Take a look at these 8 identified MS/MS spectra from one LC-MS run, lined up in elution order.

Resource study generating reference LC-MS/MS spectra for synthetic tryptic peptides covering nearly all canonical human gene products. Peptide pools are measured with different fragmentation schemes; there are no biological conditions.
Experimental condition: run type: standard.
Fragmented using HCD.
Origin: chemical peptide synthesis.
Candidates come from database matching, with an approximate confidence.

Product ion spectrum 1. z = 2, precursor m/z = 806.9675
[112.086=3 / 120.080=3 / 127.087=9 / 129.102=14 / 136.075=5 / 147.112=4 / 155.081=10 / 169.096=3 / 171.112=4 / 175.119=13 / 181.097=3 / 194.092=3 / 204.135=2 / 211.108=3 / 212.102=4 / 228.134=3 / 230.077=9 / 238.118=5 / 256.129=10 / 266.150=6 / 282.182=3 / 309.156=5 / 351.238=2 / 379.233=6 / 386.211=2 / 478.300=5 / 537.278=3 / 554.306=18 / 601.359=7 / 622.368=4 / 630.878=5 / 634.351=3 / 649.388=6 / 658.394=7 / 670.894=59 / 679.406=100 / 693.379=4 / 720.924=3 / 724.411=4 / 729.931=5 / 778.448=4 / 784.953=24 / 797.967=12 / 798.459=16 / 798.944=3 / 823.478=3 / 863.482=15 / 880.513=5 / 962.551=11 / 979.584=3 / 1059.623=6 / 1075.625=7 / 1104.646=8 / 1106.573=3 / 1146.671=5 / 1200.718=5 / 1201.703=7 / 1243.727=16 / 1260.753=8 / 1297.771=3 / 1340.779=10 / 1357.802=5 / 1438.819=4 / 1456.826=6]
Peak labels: y1 +R (175.119), y4 +GPG (386.211), y6 +PA (554.306), y8 +IR (823.478), y9 +G (880.513), y10 +V (979.584), y13 +PAL (1260.753), y13^2 (630.878), y14 +P (1357.802), y14^2 (679.406), y15^2 +T (729.931), y16^2 +P (778.448), b2 +GP (155.081), b3 +T (256.129), b7 (634.351), b11 (1059.623), b16 (1438.819), y6-NH3 (537.278), y7-NH3 (693.379), y9-NH3 (863.482), y10-NH3 (962.551), y11-NH3 (1075.625), y12-NH3 (1146.671), y13-NH3 (1243.727), y13-NH3^2 (622.368), y14-NH3 (1340.779), y14-NH3^2 (670.894), y15-H2O^2 (720.924), b3-H2O (238.118), a2 (127.087), a3 (228.134), prec-H2O^2 (797.967), prec-NH3^2 (798.459), internal PA (169.096), internal GI (171.112), internal GPG (212.102), internal PPA (266.150), internal PAL (282.182), internal PPAL (379.233), internal PPALV (478.300), Imm-R-NH3 (112.086)
Sequences that fit:
- GPTPPALVGIRPAGPGR - 99%

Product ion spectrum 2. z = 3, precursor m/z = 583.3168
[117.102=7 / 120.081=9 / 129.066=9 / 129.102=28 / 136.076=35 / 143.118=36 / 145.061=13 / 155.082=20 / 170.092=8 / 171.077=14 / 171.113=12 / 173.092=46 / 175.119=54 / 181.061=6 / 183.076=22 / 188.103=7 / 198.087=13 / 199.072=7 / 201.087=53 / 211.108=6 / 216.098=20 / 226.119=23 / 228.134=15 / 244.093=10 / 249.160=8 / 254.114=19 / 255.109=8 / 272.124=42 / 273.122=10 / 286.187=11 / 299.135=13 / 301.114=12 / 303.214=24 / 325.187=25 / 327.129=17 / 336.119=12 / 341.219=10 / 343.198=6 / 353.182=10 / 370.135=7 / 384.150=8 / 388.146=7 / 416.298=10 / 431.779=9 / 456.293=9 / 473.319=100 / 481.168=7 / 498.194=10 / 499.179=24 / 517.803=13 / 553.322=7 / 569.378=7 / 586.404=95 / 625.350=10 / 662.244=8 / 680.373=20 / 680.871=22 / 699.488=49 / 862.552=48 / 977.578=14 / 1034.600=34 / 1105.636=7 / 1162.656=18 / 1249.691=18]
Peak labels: y1 +R (175.119), y2 +K (303.214), y3 +I (416.298), y4 +G (473.319), y5 +L (586.404), y6 +L (699.488), y7 +Y (862.552), y7^2 (431.779), y8 +D (977.578), y9 +G (1034.600), y9^2 (517.803), y10 +A (1105.636), y10^2 (553.322), y11 +G (1162.656), y12 +S (1249.691), y12^2 (625.350), b2 +EA (201.087), b3 +A (272.124), y2-NH3 (286.187), y4-NH3 (456.293), y5-NH3 (569.378), y13-H2O^2 (680.373), y13-NH3^2 (680.871), b2-H2O (183.076), b3-H2O (254.114), b4-H2O (353.182), a2 (173.092), internal GA (129.066), internal AV-CO (143.118), internal SG (145.061), internal AV (171.113), internal QS-CO (188.103), internal QS-H2O (198.087), internal QS (216.098), internal VQ (228.134), internal AGD (244.093), internal QSG-H2O (255.109), internal QSG (273.122), internal GAGD (301.114), internal GDY (336.119), Imm-Y (136.076)
Sequences that fit:
- EAAVQSGAGDYLLGIKR - 99%

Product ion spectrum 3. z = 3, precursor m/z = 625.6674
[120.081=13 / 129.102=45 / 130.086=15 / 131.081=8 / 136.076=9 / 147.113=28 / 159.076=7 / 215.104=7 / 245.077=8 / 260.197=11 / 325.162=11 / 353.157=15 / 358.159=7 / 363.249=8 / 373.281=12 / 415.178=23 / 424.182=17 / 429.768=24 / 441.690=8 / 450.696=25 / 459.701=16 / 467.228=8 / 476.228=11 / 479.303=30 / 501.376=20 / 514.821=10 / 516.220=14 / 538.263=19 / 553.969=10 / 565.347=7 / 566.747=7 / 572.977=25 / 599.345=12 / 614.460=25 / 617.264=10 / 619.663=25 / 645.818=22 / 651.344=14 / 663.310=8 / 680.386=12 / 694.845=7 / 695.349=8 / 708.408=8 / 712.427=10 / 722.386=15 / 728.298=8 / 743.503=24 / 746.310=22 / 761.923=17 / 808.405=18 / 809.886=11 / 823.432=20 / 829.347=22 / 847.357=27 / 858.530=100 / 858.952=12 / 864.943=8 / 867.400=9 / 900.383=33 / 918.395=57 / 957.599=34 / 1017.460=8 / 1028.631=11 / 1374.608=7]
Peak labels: y1 +K (147.113), y2 +L (260.197), y3 +L (373.281), y4 +K (501.376), y5 +I (614.460), y6 +E (743.503), y7 +D (858.530), y7^2 (429.768), y8 +V (957.599), y8^2 (479.303), y9 +A (1028.631), y9^2 (514.821), y10^2 +T (565.347), y12^2 +TE (680.386), y13^2 +Y (761.923), y14^3 +H (553.969), y15^3 +G (572.977), b2 +SA (159.076), b4 +GH (353.157), b5 +Y (516.220), b6 +T (617.264), b7 +E (746.310), b8 +T (847.357), b8^2 (424.182), b9 +A (918.395), b9^2 (459.701), b10 +V (1017.460), b11^2 +D (566.747), b13 +EI (1374.608), b15^2 +KL (808.405), b16^2 +L (864.943), y1-H2O (129.102), y1-NH3 (130.086), y6-H2O^2 (363.249), b7-H2O (728.298), b8-H2O (829.347), b8-H2O^2 (415.178), b9-H2O (900.383), b9-H2O^2 (450.696), a2 (131.081), a4 (325.162), prec-H2O^3 (619.663), internal VD (215.104), internal DE (245.077), internal DEI (358.159), Imm-Y (136.076)
Sequences that fit:
- SAGHYTETAVDEIKLLK - 99%

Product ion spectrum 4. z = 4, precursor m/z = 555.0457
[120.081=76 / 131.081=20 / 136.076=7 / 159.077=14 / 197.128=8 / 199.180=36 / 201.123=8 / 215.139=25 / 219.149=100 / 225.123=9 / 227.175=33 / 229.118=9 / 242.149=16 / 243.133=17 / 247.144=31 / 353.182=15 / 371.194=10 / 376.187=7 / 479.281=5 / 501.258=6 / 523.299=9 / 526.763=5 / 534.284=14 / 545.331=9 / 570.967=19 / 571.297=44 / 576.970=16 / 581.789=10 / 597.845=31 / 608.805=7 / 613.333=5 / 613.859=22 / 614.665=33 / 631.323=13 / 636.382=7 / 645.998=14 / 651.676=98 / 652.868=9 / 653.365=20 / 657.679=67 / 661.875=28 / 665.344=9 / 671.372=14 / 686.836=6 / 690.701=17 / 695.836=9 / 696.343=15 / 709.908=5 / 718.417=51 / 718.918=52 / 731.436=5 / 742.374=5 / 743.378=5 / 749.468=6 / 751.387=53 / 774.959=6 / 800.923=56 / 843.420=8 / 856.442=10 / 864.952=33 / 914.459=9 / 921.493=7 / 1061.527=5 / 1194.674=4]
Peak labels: y8^2 (545.331), y9^2 +H (613.859), y10^2 +D (671.372), y11^2 +C(cam) (751.387), y11^3 (501.258), y12^2 +V (800.923), y12^3 (534.284), y13^2 +Q (864.952), y13^3 (576.970), y14^2 +L (921.493), y14^3 (614.665), y15^3 +E (657.679), y16^3 +V (690.701), b2 +FV (247.144), b3 +E (376.187), y13-NH3^2 (856.442), a2 (219.149), internal IL-CO (199.180), internal VE-CO (201.123), internal EL-CO (215.139), internal EL-H2O (225.123), internal IL (227.175), internal VE (229.118), internal LQ (242.149), internal EL (243.133), internal ELQ-H2O (353.182), internal ELQ (371.194), Imm-F (120.081), Imm-Y (136.076)
Sequences that fit:
- FVELQVC(cam)DHYQRILQLR - 99%

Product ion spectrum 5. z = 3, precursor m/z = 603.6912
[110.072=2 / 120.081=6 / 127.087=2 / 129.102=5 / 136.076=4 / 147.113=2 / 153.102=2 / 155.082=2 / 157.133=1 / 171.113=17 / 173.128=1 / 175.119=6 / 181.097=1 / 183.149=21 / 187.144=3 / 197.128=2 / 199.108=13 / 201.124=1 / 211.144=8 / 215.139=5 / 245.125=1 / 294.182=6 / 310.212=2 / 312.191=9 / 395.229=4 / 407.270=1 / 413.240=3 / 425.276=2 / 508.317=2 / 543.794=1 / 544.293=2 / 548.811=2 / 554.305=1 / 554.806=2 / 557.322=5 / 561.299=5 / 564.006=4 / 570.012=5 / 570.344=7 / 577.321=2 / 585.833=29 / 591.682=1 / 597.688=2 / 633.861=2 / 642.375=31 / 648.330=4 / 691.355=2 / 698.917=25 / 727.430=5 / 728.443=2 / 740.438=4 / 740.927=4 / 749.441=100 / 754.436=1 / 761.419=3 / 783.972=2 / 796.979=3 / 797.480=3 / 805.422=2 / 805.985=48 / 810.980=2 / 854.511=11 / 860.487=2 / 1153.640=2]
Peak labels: y1 +R (175.119), y5 (561.299), y6 +S (648.330), y7 +L (761.419), y8 +V (860.487), y10^2 +PR (557.322), y11^2 +G (585.833), y12^2 +L (642.375), y13^2 +L (698.917), y14^2 +T (749.441), y15^2 +I (805.985), y16^2 +P (854.511), y16^3 (570.012), b2 +TP (199.108), b3 +I (312.191), b4 +T (413.240), y2-NH3 (245.125), y10-NH3^2 (548.811), y11-NH3 (1153.640), y11-NH3^2 (577.321), y12-NH3^2 (633.861), y14-H2O^2 (740.438), y14-NH3^2 (740.927), y15-H2O^2 (796.979), b2-H2O (181.097), b3-H2O (294.182), b4-H2O (395.229), b5-H2O (508.317), a2 (171.113), prec-H2O^3 (597.688), internal GP-CO (127.087), internal GP (155.082), internal LS-CO (173.128), internal PI-CO (183.149), internal IT-CO (187.144), internal IT-H2O (197.128), internal LS (201.124), internal PI (211.144), internal IT (215.139), internal PITL (425.276), y16^3 isotope (570.344), y15-H2O^2 isotope (797.480)
Sequences that fit:
- TPITLLGPRVLSPTTSR - 99%

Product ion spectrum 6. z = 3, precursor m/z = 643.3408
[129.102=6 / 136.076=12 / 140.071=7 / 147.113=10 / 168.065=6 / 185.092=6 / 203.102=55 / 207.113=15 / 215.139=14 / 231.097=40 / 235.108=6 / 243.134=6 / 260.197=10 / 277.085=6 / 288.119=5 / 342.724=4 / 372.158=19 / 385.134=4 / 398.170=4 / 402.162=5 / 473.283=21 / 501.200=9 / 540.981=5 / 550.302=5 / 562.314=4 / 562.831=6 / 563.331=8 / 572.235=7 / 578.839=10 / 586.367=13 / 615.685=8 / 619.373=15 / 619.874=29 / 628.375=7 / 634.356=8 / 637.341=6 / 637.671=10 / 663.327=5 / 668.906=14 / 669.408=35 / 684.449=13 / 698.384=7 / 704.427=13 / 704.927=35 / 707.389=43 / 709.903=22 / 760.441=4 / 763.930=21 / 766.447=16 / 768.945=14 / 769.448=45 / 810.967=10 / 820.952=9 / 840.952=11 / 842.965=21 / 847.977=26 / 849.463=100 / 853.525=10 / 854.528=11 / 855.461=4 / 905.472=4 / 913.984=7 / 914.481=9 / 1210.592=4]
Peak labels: y1 +K (147.113), y2 +I (260.197), y10^2 (578.839), y12^2 +EQ (707.389), y13^2 +L (763.930), y14^2 +N (820.952), y15^2 +G (849.463), y16^2 +E (913.984), b2 +TE (231.097), b3 +G (288.119), b4 +N (402.162), y1-H2O (129.102), y11-NH3^2 (634.356), y12-H2O^2 (698.384), y15-NH3^2 (840.952), y16-NH3^2 (905.472), b4-NH3 (385.134), a2 (203.102), prec-H2O^3 (637.341), prec-NH3^3 (637.671), y16^2 isotope (914.481)
Sequences that fit:
- TEGNLEQANEELRAIIK - 99%

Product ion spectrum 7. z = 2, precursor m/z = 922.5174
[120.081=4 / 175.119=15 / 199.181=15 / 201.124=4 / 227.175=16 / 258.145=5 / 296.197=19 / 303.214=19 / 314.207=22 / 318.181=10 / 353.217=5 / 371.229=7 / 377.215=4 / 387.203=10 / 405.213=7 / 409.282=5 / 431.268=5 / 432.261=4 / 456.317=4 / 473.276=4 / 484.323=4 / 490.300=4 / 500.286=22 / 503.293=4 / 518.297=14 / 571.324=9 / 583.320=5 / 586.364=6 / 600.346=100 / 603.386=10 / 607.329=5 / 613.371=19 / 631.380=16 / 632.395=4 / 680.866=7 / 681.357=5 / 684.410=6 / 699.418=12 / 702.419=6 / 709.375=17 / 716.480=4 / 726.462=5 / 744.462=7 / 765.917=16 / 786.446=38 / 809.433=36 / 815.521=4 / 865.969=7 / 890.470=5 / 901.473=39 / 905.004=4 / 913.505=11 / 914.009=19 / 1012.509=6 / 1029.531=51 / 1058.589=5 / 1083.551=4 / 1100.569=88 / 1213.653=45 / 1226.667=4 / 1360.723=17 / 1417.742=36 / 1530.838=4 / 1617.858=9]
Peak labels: y1 +R (175.119), y2 +K (303.214), y4 +AE (503.293), y5 +P (600.346), y6 +V (699.418), y7 +S (786.446), y8 +D (901.473), y9 +Q (1029.531), y10 +A (1100.569), y11 +L (1213.653), y11^2 (607.329), y12 +F (1360.723), y12^2 (680.866), y13 +G (1417.742), y13^2 (709.375), y14 +L (1530.838), y14^2 (765.917), y15 +S (1617.858), y15^2 (809.433), y16^2 +L (865.969), b2 +LL (227.175), b3 +S (314.207), b6 +LGF (631.380), b7 +L (744.462), b10 +AQD (1058.589), y5-NH3 (583.320), y9-NH3 (1012.509), y10-NH3 (1083.551), b3-H2O (296.197), b4-H2O (409.282), b6-H2O (613.371), b12-H2O (1226.667), a2 (199.181), a6 (603.386), prec-H2O^2 (913.505), prec-NH3^2 (914.009), internal LS (201.124), internal EK (258.145), internal LGF (318.181), internal LSLG (371.229), internal SLGF (405.213), internal LGFL (431.268), Imm-F (120.081)
Sequences that fit:
- LLSLGFLAQDSVPAEKR - 99%

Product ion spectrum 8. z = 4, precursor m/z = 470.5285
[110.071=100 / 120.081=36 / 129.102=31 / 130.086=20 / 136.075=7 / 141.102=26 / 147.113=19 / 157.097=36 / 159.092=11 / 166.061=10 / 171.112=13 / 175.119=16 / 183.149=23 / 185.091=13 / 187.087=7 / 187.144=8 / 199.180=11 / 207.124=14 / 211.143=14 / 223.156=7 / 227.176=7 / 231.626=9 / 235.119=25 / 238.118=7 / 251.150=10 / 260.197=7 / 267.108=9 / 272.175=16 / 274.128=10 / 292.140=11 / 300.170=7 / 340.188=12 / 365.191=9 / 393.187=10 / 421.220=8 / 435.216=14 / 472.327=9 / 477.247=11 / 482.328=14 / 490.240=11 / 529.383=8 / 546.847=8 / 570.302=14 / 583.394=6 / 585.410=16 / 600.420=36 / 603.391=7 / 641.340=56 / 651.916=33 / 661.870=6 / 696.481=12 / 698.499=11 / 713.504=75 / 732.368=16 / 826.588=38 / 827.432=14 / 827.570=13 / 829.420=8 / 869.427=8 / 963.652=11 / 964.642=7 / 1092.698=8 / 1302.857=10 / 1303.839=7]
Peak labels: y1 +K (147.113), y2 +L (260.197), y3^2 +L (187.144), y4 +R (529.383), y5 +A (600.420), y6 +L (713.504), y7 +L (826.588), y8 +H (963.652), y8^2 (482.328), y9 +E (1092.698), y9^2 (546.847), y10^2 +L (603.391), y11^2 +P (651.916), b2 +SP (185.091), y1-H2O (129.102), y1-NH3 (130.086), y5-NH3 (583.394), y6-NH3 (696.481), a2 (157.097), internal PL-CO (183.149), internal LL-CO (199.180), internal PH-CO (207.124), internal PL (211.143), internal HL-CO (223.156), internal LL (227.176), internal PH (235.119), internal HL (251.150), internal EH (267.108), internal GPH (292.140), internal PLE (340.188), internal TGPH (393.187), internal HPLE (477.247), internal PTGPH (490.240), Imm-H (110.071)
Sequences that fit:
- SPTGPHPLEHLLARLLK - 99%